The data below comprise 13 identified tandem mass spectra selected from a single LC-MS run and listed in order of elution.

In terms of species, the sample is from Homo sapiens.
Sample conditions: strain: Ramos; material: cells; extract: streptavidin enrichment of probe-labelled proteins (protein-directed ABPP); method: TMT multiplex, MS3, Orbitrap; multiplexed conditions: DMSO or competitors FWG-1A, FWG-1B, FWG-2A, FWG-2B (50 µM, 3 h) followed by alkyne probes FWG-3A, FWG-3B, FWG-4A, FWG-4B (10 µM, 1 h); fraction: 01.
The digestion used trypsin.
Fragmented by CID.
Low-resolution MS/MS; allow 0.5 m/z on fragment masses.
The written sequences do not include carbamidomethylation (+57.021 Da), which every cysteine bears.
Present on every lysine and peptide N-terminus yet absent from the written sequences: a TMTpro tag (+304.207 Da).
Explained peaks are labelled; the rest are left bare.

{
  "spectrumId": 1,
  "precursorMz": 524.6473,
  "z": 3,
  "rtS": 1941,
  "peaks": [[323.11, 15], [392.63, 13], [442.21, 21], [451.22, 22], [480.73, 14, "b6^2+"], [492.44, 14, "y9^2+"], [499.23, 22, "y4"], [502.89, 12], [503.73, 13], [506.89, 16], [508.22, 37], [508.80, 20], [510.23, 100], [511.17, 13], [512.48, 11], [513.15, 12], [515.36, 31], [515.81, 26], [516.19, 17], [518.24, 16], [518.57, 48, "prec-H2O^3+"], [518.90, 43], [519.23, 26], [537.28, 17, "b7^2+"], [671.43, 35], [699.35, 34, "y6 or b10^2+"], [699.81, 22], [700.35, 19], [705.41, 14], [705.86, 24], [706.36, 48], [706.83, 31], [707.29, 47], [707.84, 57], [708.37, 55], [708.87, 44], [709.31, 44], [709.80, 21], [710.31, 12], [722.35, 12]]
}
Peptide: RQGNLSLPLNR, 0.90
Modified residues: only the fixed ones | Protein match: NAD kinase 2, mitochondrial (NADK2, Q4G0N4) | Species: Homo sapiens | Observed mass: 1570.920 Da | Stretches of unproven order: R1-Q2, G3-S6, P8-R11

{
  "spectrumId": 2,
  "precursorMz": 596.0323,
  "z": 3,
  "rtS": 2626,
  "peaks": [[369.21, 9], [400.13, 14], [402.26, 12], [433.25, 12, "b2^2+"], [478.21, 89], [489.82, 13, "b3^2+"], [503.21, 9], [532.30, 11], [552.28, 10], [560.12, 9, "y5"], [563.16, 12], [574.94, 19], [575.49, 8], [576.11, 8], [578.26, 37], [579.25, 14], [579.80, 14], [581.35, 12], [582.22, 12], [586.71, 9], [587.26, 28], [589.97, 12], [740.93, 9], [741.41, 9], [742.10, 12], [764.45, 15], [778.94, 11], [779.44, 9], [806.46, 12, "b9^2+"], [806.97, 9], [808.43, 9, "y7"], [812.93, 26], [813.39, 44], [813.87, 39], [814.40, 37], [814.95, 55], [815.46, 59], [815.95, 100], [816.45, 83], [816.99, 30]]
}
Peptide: KQIFTNTVAR, 0.90
Modified residues: only the fixed ones | Protein match: A-kinase anchor protein 11 (AKAP11, Q9UKA4) | Species: Homo sapiens | Observed mass: 1785.075 Da | Stretches of unproven order: K1-Q2, F4-T5, N6-A9

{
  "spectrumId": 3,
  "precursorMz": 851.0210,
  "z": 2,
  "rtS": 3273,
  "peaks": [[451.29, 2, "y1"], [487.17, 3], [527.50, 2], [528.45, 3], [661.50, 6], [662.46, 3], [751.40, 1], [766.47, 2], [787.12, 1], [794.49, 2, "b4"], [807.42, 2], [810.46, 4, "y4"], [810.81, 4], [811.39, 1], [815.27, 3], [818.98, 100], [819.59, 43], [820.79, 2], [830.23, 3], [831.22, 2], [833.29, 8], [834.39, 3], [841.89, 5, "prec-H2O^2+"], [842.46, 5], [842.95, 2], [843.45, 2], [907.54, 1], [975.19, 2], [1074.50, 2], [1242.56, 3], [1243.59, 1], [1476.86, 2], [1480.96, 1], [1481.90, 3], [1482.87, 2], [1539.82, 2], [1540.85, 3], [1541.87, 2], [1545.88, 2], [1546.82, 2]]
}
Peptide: RIGYPVM[+15.9949]IK, 0.90
Modified residues: oxidation on M7 | Protein match: Methylcrotonoyl-CoA carboxylase subunit alpha, mitochondrial (MCCC1, Q96RQ3) | Species: Homo sapiens | Observed mass: 1700.027 Da | Stretches of unproven order: R1-Y4, V6-I8

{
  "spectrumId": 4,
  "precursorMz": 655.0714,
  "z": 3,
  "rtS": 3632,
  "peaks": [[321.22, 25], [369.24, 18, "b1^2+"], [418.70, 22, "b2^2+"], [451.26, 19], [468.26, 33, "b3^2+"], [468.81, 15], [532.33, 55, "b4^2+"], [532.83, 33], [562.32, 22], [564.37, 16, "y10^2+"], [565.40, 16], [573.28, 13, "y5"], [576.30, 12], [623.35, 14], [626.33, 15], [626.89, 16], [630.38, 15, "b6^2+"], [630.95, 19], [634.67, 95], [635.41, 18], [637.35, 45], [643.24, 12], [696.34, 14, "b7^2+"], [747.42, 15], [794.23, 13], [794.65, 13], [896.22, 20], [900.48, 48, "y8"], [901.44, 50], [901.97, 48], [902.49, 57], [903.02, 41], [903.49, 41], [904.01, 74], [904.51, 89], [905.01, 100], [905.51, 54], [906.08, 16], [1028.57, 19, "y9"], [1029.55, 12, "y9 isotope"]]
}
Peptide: KVVQPVMPTSLR, 0.99
Modified residues: only the fixed ones | Protein match: Disks large-associated protein 5 (DLGAP5, Q15398) | Species: Homo sapiens | Observed mass: 1962.192 Da | Stretches of unproven order: P5-V6, P8-R12

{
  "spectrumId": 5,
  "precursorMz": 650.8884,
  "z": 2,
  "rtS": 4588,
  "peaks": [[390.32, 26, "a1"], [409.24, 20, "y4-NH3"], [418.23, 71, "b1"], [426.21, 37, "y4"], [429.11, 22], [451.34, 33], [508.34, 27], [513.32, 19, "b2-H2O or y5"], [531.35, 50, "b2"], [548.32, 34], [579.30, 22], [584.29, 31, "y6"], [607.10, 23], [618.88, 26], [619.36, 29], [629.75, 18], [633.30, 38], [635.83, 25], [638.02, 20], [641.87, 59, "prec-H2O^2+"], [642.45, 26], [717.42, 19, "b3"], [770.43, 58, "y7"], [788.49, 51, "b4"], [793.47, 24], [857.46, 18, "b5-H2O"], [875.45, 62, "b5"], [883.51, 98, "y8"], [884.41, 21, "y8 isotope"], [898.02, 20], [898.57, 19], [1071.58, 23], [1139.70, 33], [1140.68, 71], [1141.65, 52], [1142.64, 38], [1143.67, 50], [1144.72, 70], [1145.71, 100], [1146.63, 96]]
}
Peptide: LLWASPPGR, 0.99
Modified residues: only the fixed ones | Protein match: Protein tyrosine phosphatase receptor type C-associated protein (PTPRCAP, Q14761) | Species: Homo sapiens | Observed mass: 1299.762 Da | Stretches of unproven order: P6-R9

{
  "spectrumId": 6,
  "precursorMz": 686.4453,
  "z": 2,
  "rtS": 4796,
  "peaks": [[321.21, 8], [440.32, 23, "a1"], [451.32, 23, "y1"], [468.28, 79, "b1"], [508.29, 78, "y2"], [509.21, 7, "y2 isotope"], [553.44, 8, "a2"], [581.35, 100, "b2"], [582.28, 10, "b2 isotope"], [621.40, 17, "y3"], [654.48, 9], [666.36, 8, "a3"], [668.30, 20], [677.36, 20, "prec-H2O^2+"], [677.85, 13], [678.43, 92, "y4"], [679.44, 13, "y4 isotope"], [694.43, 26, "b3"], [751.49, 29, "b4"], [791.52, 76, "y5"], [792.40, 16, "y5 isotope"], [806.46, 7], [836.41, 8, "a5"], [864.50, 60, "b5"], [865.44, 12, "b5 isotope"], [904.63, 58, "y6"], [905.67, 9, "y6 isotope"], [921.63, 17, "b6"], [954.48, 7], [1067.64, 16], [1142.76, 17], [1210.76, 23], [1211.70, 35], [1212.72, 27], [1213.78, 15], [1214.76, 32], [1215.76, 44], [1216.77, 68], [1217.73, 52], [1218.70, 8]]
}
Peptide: YIIGIGK, 0.99
Modified residues: only the fixed ones | Protein match: Integrin alpha-L (ITGAL, P20701) | Species: Homo sapiens | Observed mass: 1370.876 Da | Stretches of unproven order: none

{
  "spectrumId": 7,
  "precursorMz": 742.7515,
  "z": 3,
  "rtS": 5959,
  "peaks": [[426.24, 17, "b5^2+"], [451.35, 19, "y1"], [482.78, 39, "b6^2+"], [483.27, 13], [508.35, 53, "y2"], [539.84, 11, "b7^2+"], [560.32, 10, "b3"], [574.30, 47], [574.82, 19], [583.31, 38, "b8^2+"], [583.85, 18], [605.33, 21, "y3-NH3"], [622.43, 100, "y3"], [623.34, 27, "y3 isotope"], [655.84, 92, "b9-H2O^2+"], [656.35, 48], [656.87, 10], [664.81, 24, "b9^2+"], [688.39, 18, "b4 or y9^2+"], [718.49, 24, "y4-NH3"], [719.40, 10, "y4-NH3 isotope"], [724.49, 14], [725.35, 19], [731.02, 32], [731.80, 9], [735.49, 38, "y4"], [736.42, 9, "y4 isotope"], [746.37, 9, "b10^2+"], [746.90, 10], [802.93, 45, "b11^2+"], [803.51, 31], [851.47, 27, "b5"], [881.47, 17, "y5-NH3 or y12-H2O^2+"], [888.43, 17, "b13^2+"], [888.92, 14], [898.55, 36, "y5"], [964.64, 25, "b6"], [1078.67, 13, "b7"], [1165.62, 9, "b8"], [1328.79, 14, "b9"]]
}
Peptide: AAIQYINSYYINGK, 0.99
Modified residues: only the fixed ones | Protein match: Ubiquitin carboxyl-terminal hydrolase 34 (USP34, Q70CQ2) | Species: Homo sapiens | Observed mass: 2225.233 Da | Stretches of unproven order: A1-I3, Q4-Y5

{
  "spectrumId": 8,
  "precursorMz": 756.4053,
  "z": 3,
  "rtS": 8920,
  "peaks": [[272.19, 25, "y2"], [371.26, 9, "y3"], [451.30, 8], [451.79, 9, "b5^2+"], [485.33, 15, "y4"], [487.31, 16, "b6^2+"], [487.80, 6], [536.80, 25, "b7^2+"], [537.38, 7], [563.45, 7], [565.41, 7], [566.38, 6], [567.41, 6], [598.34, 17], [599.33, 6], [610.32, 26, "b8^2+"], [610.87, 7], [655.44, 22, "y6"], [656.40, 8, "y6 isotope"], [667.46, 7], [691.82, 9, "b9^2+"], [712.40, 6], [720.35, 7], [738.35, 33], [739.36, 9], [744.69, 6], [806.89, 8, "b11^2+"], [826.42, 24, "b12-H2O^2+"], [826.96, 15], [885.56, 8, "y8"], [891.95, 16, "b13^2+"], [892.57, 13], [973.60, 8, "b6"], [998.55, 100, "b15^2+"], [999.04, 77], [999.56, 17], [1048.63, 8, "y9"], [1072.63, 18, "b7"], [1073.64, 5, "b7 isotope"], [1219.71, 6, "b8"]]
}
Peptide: ASYYLAVFYETGLNVPR, 0.99
Modified residues: only the fixed ones | Protein match: Protein sel-1 homolog 3 (SEL1L3, Q68CR1) | Species: Homo sapiens | Observed mass: 2266.194 Da | Stretches of unproven order: A1-L5, E10-T11, G12-L13, P16-R17

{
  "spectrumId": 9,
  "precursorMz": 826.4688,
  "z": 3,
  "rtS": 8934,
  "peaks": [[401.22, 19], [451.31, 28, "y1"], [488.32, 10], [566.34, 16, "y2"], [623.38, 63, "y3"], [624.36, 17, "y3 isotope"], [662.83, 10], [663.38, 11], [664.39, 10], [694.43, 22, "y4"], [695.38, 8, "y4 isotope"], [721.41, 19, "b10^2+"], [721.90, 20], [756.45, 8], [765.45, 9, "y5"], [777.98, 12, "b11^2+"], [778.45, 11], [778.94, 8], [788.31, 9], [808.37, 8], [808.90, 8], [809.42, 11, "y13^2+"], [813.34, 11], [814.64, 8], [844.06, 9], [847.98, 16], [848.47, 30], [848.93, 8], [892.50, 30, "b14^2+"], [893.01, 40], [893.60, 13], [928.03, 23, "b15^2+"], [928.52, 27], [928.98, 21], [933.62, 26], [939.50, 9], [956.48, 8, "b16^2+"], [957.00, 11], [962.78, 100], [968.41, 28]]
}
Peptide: YPVPVFSTFVLTGAAGDK, 0.90
Modified residues: only the fixed ones | Protein match: DENN domain-containing protein 4B (DENND4B, O75064) | Species: Homo sapiens | Observed mass: 2476.385 Da | Stretches of unproven order: Y1-V5, F6-V10, T12-G13

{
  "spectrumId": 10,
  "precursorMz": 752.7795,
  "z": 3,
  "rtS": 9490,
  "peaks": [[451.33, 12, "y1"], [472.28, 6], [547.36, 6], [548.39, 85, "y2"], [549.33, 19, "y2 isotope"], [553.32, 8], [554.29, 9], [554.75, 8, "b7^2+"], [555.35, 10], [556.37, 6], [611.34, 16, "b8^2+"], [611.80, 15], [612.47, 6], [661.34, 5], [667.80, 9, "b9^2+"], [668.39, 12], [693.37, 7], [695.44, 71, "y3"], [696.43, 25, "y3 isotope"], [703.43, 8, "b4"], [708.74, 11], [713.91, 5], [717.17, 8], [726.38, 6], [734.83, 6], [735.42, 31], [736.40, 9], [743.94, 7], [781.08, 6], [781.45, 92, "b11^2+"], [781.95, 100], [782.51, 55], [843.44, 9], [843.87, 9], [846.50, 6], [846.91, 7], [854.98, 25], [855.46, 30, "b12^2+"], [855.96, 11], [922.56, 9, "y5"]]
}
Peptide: DLAVYNQLLNIFPK, 0.90
Modified residues: only the fixed ones | Protein match: Evolutionarily conserved signaling intermediate in Toll pathway, mitochondrial (ECSIT, Q9BQ95) | Species: Homo sapiens | Observed mass: 2255.317 Da | Stretches of unproven order: D1-V4, Y5-Q7, N10-I11

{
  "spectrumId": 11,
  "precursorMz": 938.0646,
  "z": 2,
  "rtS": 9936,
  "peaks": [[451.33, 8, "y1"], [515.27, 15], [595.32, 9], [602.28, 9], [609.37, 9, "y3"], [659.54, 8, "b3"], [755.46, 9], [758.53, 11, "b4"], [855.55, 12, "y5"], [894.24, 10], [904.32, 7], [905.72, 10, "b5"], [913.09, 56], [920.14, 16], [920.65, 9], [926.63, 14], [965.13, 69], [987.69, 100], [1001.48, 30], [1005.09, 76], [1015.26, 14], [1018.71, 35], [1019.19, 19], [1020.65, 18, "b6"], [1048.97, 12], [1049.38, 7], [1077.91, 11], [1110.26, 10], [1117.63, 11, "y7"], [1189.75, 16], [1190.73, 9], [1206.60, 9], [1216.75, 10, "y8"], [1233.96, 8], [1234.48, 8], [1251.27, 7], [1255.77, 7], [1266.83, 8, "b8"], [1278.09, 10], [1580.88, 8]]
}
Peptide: LQIVFDFVASK, 0.90
Modified residues: only the fixed ones | Protein match: FAS-associated factor 1 (FAF1, Q9UNN5) | Species: Homo sapiens | Observed mass: 1874.115 Da | Stretches of unproven order: L1-I3, F7-V8, A9-S10

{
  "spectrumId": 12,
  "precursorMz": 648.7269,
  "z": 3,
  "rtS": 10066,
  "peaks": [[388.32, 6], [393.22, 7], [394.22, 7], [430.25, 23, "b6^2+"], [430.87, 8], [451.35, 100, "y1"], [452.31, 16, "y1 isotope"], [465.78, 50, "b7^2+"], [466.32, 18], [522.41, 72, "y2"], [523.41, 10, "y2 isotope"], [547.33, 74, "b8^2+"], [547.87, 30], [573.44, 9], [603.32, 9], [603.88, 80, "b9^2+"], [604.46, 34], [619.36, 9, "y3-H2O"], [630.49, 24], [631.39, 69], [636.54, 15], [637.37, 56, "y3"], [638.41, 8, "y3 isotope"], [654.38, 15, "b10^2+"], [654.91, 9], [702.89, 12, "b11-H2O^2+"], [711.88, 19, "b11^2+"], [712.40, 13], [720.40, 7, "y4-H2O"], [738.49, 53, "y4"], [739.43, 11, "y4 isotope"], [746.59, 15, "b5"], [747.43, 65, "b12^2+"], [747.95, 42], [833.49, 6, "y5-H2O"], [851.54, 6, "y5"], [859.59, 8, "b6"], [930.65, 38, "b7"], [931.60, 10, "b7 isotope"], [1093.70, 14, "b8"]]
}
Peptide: ALGSILAYLTDAK, 0.99
Modified residues: only the fixed ones | Protein match: Paladin (PALD1, Q9ULE6) | Species: Homo sapiens | Observed mass: 1943.159 Da | Stretches of unproven order: A1-I5

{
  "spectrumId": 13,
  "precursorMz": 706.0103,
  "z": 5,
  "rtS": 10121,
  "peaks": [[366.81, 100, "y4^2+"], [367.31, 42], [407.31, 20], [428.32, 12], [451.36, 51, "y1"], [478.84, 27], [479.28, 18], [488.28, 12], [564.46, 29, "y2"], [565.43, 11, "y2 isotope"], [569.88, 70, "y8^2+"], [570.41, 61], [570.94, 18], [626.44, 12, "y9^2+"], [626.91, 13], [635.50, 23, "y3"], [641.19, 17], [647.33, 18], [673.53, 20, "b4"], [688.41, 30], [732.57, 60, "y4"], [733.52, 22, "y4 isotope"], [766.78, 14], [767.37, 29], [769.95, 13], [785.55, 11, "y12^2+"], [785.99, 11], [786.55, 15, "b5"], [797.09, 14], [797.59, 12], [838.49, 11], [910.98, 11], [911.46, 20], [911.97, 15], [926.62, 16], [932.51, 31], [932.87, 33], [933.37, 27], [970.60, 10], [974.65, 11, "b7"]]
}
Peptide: LIAALSTPSQQVQESVASCLPPLVPAIK, 0.90
Modified residues: only the fixed ones | Protein match: Stalled ribosome sensor GCN1 (GCN1, Q92616) | Species: Homo sapiens | Observed mass: 3525.015 Da | Stretches of unproven order: L1-A4, S6-T7, P8-V16, A17-C19, P21-V24